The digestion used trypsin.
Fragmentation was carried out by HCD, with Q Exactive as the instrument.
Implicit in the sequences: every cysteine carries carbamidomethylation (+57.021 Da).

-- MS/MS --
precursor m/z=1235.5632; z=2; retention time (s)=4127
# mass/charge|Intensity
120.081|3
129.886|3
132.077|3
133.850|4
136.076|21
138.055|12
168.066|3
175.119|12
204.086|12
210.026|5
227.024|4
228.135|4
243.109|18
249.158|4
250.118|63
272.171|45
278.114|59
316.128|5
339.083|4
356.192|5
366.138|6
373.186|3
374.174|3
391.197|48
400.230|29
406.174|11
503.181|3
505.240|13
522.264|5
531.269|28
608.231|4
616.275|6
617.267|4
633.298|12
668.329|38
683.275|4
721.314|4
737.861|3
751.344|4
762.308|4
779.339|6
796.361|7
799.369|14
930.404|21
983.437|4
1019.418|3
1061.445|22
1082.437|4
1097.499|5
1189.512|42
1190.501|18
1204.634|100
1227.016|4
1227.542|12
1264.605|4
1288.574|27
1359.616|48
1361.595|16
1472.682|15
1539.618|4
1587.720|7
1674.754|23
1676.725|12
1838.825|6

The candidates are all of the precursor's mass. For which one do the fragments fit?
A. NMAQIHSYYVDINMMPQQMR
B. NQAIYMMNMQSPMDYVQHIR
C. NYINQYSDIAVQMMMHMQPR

NYINQYSDIAVQMMMHMQPR, labeled C. b and y ions with a match: 1 for A, 2 for B and 20 for C.

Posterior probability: 99%
What each peak is: 136.076 [imm Y], 175.119 [y1], 228.135 [int IN], 243.109 [int NQ], 250.118 [a2], 272.171 [y2], 278.114 [b2], 356.192 [int INQ], 373.186 [b3-H2O], 374.174 [b3-NH3], 391.197 [b3], 400.230 [y3], 406.174 [int NQY], 505.240 [b4], 531.269 [y4], 616.275 [b5-NH3], 633.298 [b5], 668.329 [y5], 779.339 [b6-NH3], 796.361 [b6], 799.369 [y6], 930.404 [y7], 983.437 [y16 2+], 1061.445 [y8], 1189.512 [y9], 1288.574 [y10], 1359.616 [y11], 1472.682 [y12], 1587.720 [y13], 1674.754 [y14]